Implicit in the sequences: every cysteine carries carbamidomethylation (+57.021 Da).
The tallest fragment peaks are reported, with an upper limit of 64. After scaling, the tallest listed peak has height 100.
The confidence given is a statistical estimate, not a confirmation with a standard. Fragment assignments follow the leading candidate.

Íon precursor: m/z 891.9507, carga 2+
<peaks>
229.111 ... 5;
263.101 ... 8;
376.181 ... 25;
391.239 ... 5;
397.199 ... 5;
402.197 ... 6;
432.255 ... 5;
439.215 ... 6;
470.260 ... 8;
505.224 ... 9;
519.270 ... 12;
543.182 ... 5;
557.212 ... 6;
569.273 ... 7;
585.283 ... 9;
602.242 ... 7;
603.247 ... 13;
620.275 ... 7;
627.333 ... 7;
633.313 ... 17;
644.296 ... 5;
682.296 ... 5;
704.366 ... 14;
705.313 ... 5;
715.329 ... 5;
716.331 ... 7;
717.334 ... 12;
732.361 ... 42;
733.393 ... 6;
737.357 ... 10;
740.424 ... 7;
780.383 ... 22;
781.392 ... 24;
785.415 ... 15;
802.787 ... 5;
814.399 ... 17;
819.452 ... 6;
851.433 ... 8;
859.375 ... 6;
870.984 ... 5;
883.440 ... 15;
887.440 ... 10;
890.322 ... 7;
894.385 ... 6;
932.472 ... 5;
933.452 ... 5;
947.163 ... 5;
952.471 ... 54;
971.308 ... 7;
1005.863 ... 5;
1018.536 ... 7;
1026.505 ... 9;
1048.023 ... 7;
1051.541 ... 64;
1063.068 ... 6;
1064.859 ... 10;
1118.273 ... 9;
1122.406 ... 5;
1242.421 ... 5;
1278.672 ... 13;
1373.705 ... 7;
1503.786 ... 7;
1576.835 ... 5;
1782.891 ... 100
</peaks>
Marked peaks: 263.101 -> b2; 376.181 -> b3; 402.197 -> y4-H2O; 470.260 -> int(LENL); 505.224 -> b4; 519.270 -> y5; 602.242 -> b5-NH3; 633.313 -> y6; 704.366 -> y13²⁺; 715.329 -> b6-NH3; 732.361 -> b6; 780.383 -> y7; 814.399 -> b7-NH3; 851.433 -> y8; 883.440 -> p-NH3²⁺; 932.472 -> b8; 952.471 -> y9; 1051.541 -> y10; 1278.672 -> y12; 1503.786 -> y14-NH3; 1782.891 -> p
Possible sequences: {"N(deam)FLENLVTAFNVGSEK": 0.98}
Mods: deamidation on N1
Elemental formula: C80H123N19O27
Monoisotopic mass: 1781.8836 Da
Explained intensity: 59%
Backbone bonds with an ion: 9 of 15
From protein: Collagen alpha-1(XIV) chain (Col14a1, Q80X19)
Species: Mus musculus
Precursor neutral mass: 1781.887 Da
Stretches of unproven order: N1-F2, N5-L6, V12-K16

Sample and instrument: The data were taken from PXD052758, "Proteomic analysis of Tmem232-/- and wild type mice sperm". The sample analysed here came from Mus musculus. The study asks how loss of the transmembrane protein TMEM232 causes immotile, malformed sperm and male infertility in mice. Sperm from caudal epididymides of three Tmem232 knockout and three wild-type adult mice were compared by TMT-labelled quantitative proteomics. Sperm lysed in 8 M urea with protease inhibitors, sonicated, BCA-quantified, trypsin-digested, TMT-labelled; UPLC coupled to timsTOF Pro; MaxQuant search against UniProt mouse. The sample: material: sperm from caudal epididymis; time: 8 weeks old; multiplexed genotypes: Tmem232 knockout and wild type. Digestion: trypsin. The experiment used timsTOF Pro as its mass spectrometer. The peak lists were processed by MaxQuant, which moves fragments of known charge to their 1+ m/z.